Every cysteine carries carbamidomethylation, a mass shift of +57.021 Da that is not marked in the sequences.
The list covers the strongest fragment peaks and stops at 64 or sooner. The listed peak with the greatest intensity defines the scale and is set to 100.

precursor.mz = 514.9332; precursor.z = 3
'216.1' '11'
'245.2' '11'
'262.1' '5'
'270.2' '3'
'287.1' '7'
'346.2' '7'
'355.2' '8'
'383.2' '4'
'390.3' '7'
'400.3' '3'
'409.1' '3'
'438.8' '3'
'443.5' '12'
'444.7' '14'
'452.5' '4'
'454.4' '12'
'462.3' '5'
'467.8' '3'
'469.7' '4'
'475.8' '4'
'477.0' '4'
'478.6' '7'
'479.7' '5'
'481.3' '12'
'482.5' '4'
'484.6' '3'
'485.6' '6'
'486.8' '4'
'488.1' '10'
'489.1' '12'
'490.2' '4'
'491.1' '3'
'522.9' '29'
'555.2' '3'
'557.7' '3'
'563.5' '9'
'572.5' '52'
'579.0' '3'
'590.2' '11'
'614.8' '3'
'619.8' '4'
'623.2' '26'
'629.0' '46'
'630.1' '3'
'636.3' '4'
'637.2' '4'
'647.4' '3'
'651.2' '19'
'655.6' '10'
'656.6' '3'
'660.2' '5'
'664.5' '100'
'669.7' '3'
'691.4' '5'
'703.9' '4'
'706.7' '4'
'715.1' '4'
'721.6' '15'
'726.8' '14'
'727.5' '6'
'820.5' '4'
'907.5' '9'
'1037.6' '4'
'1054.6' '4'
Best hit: TNALVHSESDVKSR
Confidence in the match: 0.99
Chemical formula: C63H107N21O24
Calculated monoisotopic mass: 1541.7798 Da
Precursor mass error: -1.3 ppm
Share of listed intensity explained: 57%
Cleavages seen: 10 of 13
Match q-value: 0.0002
Measured neutral mass: 1541.778 Da
Assigned peaks: 664.5 y12²⁺, 572.5 y10²⁺, 629.0 y11²⁺, 522.9 y9²⁺, 721.6 y13²⁺, 454.4 y8²⁺, 443.5 y12³⁺, 481.3 b5-H2O or y13³⁺, 245.2 y4²⁺ or y2-NH3, 216.1 b2, 907.5 y8, 563.5 y10-H2O²⁺, 287.1 b3, 390.3 y3, 262.1 y2, 691.4 y6, 383.2 b4-NH3, 820.5 y7, 636.3 b6, 400.3 b4

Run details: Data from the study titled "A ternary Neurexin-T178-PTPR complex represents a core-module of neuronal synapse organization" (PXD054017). The study's record names Mus musculus and Rattus norvegicus. The sample: material: brain membrane fraction; treatment: affinity purification with anti-GBRA1; method: Orbitrap Elite, CID top10. Digestion was done with trypsin. The fragment scans are low resolution (about ±0.5 m/z).